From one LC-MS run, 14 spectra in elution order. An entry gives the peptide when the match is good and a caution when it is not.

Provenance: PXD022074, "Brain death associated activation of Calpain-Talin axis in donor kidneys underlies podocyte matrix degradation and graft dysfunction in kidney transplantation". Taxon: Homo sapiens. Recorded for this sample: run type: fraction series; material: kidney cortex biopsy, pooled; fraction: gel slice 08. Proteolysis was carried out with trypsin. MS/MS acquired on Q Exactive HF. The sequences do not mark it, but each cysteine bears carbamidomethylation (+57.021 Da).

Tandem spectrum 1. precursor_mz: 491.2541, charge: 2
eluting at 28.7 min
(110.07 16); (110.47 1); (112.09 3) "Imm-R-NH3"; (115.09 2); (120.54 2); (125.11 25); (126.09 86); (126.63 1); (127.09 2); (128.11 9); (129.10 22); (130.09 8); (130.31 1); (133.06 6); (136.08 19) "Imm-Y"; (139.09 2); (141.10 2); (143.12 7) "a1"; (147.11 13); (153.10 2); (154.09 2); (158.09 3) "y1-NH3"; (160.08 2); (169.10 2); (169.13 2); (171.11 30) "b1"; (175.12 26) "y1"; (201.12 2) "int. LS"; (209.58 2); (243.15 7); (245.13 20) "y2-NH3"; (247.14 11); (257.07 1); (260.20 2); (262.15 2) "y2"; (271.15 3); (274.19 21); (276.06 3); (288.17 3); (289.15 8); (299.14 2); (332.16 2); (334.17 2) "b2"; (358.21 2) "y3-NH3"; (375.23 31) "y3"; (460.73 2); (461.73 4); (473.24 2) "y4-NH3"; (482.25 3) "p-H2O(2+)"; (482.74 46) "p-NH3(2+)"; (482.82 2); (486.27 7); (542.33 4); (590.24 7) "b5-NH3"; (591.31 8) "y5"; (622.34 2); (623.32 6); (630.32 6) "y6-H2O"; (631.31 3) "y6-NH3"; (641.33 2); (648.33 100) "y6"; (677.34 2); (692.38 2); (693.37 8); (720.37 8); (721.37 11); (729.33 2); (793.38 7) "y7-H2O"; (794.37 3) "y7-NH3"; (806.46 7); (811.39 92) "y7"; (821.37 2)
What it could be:
1) [Acetyl]-KYGTDLSR	90%

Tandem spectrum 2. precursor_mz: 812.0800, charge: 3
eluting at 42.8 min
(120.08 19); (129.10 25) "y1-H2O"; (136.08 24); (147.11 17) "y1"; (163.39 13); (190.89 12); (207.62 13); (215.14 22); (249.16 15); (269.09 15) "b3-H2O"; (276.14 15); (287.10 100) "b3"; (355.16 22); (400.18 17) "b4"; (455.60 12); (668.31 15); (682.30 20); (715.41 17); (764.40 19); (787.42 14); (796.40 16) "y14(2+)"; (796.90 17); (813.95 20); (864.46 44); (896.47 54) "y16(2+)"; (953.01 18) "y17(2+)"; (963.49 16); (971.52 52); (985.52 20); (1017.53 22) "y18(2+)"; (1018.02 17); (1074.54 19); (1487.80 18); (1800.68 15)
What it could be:
1) DGNIEITVGSDM[Oxidation]KNQIEQLGKK isolated at M+1	90%

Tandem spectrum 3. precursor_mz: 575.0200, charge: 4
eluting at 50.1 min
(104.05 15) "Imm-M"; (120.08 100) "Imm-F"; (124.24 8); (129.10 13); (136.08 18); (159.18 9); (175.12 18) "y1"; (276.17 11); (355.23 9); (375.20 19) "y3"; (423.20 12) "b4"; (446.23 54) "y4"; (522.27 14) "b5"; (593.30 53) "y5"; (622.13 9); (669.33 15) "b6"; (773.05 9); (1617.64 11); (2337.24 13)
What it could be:
1) VEGHVFPEFKESDAMFAAER isolated at M+1	90%

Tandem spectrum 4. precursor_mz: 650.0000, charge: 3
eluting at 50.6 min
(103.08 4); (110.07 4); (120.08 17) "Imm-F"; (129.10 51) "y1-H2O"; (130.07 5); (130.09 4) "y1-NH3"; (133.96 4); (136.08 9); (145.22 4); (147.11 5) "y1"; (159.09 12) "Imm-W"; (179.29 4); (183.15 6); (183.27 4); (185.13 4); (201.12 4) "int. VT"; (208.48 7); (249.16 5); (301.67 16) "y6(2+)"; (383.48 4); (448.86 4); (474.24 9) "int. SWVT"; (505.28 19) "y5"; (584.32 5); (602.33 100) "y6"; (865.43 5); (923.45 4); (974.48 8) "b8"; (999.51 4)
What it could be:
1) MKVQDSWVTNGVPPGFGK isolated at M+1	55%
2) something unlisted	45%

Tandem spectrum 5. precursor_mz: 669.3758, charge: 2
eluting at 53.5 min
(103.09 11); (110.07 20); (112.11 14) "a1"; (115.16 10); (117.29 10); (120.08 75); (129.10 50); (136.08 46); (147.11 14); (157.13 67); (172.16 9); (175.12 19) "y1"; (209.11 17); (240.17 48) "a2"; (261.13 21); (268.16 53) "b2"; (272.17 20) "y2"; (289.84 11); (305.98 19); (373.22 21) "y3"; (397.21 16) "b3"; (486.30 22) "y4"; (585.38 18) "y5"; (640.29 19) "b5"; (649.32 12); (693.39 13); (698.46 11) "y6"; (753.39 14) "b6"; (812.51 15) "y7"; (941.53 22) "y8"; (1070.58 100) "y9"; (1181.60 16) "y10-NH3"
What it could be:
1) [Delta:H(2)C(2)]-LQEENLVITPR	90%

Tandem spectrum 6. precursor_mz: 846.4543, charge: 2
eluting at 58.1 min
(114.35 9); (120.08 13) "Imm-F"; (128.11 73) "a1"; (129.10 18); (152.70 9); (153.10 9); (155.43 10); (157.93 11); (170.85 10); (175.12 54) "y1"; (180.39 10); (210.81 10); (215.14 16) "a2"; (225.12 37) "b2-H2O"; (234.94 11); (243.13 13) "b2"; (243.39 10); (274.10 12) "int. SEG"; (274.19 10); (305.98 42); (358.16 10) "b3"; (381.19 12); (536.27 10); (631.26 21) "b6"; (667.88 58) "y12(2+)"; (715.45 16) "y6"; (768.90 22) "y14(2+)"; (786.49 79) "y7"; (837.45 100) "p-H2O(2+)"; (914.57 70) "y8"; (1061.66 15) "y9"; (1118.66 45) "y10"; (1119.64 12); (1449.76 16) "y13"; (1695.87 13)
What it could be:
1) [Acetyl]-ISDSEGFKANLSLLR	85%
2) something unlisted	15%

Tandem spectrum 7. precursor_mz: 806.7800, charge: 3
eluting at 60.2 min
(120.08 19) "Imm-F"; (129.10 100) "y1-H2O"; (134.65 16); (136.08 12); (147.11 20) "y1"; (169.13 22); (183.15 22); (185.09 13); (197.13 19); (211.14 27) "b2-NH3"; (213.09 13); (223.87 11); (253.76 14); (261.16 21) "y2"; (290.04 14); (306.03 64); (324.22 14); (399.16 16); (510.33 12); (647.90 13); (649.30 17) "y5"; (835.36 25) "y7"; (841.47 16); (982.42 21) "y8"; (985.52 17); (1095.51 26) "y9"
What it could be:
1) KVSLELGGKSPLIIFADCDLNK isolated at M+1	90%

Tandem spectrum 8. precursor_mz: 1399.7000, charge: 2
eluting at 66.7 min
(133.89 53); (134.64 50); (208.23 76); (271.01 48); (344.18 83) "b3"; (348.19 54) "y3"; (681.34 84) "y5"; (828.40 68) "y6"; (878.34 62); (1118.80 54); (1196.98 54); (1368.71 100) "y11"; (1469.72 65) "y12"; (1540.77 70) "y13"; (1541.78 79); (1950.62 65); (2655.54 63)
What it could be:
1) IETVNESWNALATPSDKLFFWNSK isolated at M+1	80%
2) IETVNESWN[Deamidated]ALATPSDKLFFWNSK	5%
3) something unlisted	15%
The 1 Da shift has two readings: isotope or deamidation.

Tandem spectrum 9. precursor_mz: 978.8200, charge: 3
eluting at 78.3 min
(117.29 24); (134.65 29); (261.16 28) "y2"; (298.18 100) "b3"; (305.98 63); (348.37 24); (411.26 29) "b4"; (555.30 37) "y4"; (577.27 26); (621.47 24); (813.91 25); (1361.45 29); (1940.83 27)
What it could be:
1) SPLIIFADCDLNKAVQMGMSSVFFNK isolated at M+2	50%
2) SPLIIFADCDLN[Deamidated]KAVQMGMSSVFFNK isolated at M+1	10%
3) something unlisted	40%
The 1 Da shift has two readings: isotope or deamidation.

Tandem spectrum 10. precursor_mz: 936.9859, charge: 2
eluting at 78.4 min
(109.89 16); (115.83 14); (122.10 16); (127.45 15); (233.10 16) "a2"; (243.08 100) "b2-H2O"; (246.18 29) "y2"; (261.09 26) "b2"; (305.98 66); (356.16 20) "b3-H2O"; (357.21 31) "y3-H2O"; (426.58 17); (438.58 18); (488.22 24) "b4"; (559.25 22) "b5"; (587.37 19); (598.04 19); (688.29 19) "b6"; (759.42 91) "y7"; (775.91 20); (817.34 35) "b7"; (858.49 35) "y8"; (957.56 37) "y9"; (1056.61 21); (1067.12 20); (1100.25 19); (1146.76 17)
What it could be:
1) [Acetyl]-MSINAEEVVVGDLVEVK	90%

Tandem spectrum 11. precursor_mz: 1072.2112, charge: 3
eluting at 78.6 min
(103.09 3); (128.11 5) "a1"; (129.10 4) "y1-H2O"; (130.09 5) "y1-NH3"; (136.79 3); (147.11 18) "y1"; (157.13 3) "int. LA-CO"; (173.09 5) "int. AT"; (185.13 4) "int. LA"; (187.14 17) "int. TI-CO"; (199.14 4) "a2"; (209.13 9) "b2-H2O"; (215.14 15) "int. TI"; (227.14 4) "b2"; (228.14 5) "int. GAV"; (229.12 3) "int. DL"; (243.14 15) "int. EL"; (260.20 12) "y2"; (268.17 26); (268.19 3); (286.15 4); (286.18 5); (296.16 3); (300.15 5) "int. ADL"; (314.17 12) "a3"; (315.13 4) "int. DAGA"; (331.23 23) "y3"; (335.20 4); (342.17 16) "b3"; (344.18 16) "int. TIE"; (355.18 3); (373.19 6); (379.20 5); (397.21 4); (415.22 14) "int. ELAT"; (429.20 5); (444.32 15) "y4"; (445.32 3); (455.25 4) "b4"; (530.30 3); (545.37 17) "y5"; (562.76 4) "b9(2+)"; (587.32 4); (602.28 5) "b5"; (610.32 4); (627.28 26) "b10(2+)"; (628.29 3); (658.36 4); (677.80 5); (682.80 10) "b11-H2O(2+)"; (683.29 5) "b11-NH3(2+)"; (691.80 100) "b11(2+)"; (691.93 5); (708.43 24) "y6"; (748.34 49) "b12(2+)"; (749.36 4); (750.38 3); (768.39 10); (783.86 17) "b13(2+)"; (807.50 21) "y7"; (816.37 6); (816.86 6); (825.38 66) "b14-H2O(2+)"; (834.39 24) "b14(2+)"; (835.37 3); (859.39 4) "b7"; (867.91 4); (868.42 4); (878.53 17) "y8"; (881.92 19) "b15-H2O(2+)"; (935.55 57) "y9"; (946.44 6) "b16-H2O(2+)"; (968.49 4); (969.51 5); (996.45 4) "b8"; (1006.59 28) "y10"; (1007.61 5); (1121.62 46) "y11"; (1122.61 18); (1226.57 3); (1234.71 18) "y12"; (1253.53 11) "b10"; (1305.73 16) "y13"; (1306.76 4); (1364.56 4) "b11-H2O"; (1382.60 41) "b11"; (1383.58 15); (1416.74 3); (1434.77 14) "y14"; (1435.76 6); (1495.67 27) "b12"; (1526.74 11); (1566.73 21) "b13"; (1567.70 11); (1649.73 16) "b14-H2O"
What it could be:
1) [Acetyl]-LADLM[Oxidation]EQHQEELATIEALDAGAVYTLALK	45%
2) something unlisted	55%

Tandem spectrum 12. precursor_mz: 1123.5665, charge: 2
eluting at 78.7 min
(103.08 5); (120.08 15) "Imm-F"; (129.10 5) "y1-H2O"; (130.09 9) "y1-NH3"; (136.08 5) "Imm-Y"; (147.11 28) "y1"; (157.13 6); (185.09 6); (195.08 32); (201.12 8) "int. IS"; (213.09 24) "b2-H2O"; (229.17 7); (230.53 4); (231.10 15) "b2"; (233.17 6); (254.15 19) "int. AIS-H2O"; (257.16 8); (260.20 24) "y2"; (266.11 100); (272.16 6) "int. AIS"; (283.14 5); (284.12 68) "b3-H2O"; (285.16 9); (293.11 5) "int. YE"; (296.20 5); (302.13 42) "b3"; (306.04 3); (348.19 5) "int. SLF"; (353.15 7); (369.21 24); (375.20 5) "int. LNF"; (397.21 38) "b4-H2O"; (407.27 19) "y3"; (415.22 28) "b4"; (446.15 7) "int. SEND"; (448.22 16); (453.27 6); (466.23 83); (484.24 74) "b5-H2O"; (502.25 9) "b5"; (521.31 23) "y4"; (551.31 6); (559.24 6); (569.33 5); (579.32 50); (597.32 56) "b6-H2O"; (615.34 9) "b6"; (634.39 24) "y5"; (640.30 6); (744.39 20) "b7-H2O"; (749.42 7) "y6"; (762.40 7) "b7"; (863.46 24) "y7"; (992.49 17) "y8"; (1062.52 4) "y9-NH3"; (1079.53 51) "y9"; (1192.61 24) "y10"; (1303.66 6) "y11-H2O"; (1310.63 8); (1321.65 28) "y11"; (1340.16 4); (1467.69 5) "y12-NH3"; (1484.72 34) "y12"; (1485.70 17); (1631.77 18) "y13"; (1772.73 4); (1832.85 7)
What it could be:
1) [Acetyl]-STAISLFYELSENDLNFIK	85%
2) something unlisted	15%

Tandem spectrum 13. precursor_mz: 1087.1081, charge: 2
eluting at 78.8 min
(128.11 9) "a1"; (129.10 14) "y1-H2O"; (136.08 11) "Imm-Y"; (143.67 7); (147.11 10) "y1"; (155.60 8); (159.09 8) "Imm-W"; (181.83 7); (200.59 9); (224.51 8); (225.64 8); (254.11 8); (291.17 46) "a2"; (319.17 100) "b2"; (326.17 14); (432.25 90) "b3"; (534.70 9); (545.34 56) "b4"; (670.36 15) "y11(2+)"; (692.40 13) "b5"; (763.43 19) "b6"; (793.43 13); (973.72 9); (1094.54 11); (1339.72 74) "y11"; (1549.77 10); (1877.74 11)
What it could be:
1) [Acetyl]-LYILFAAPPEKDILWDVK	40%
2) something unlisted	60%

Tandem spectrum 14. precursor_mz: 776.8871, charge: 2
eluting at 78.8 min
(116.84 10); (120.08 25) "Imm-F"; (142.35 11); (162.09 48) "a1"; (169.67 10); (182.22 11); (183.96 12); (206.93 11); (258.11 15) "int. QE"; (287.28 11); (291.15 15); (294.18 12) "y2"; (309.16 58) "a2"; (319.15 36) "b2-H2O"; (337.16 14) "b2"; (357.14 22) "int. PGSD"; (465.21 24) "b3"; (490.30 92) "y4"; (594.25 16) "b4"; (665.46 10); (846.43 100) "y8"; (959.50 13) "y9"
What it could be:
1) [Acetyl]-FFQELPGSDPVFK	85%
2) something unlisted	15%